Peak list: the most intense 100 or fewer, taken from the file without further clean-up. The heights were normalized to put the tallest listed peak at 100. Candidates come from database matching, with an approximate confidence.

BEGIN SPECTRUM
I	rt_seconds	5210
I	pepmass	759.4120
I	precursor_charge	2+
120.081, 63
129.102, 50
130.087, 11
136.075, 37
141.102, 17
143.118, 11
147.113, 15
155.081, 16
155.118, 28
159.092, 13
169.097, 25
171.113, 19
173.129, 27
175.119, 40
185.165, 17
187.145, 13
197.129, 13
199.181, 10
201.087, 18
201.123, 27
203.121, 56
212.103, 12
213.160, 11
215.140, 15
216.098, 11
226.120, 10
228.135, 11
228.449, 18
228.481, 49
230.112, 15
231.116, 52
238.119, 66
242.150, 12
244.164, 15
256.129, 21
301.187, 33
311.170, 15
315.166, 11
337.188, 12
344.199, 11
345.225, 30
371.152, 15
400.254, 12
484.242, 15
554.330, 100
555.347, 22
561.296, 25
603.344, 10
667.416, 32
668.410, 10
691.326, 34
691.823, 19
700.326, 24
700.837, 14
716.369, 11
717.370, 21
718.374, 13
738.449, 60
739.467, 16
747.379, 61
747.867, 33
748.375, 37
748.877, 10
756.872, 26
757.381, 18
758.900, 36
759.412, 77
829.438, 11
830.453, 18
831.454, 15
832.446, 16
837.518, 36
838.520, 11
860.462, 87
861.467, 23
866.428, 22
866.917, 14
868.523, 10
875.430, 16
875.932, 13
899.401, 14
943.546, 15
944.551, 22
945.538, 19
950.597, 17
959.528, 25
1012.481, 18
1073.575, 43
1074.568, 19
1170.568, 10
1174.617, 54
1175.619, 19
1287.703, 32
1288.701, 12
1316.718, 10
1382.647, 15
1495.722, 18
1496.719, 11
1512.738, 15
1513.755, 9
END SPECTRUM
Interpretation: VMLTNVLWTDLGR
Posterior probability: 0.99
Molecular formula: C68H112N18O19S
Calculated mass: 1516.8072 Da
Precursor error: +1.5 ppm
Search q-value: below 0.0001
Source protein: Sentrin-specific protease 7 (SENP7, Q9BQF6)
Location: 99-111
Measured neutral mass: 1516.809 Da
Stretches of unproven order: V1-M2, T9-D10, L11-G12
Fragment assignments: 159.092 imm(W); 175.119 y_1; 203.121 a_2; 231.116 b_2; 315.166 internal-TNV; 344.199 b_3; 345.225 y_3; 561.296 y_5; 747.379 y_6; 748.375 y_6 isotope; 759.412 p++; 860.462 y_7; 861.467 y_7 isotope; 959.528 y_8; 1073.575 y_9; 1174.617 y_10; 1175.619 y_10 isotope; 1287.703 y_11; 1288.701 y_11 isotope

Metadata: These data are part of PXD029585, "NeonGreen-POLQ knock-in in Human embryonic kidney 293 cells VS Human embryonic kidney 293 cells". The analysed material came from Homo sapiens. Sample conditions: strain: HEK-293T; material: nuclear extract; extract: mNeonGreen-Trap immunoprecipitation. Peptides were produced with trypsin as the protease. Instrument: Orbitrap Exploris 480 (fragmentation by HCD).